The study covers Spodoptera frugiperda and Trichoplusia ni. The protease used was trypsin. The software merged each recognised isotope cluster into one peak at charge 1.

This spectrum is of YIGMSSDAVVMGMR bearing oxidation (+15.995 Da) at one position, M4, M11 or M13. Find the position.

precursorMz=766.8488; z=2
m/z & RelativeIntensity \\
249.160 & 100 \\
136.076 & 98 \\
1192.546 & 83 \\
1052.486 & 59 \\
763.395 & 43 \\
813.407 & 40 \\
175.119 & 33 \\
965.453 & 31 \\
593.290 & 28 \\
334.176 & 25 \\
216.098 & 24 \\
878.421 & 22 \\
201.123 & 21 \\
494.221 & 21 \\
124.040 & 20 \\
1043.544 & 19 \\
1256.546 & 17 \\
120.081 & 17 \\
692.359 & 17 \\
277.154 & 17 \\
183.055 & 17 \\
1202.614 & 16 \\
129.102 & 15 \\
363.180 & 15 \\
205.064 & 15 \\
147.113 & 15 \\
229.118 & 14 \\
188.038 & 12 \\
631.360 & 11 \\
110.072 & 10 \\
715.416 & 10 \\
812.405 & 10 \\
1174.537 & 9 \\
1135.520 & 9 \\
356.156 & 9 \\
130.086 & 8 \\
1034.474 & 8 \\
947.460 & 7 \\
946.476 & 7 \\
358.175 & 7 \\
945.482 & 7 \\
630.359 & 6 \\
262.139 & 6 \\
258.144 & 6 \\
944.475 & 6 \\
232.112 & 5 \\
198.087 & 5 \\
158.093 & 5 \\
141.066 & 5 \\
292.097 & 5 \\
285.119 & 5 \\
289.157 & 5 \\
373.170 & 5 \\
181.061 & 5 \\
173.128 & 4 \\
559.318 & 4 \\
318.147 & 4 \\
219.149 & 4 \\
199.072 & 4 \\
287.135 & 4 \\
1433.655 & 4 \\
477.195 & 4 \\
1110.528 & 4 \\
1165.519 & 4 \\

The modification is placed on M4, which gives YIGM[+15.9949]SSDAVVMGMR. The fragment evidence, y7 at 763.395, y9 at 965.453 and y10 at 1052.486, agrees with M4 but not with M11. Checked against y7 at 763.395, y9 at 965.453 and y10 at 1052.486: M4 fits, no fit for M13.

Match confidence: very strong
Peak labels: 175.119 (y1); 363.180 (y3); 494.221 (y4); 593.290 (y5); 692.359 (y6); 763.395 (y7); 878.421 (y8); 965.453 (y9); 1052.486 (y10); 1256.546 (y12); 277.154 (b2); 334.176 (b3); 158.093 (y1-NH3); 477.195 (y4-NH3); 1034.474 (y10-H2O); 1135.520 (y11-CH4SO); 1192.546 (y12-CH4SO); 249.160 (a2); 205.064 (int. GM[+15.9949]); 292.097 (int. GM[+15.9949]S); 318.147 (int. IGM[+15.9949]); 373.170 (int. SDAV); 136.076 (immonium Y)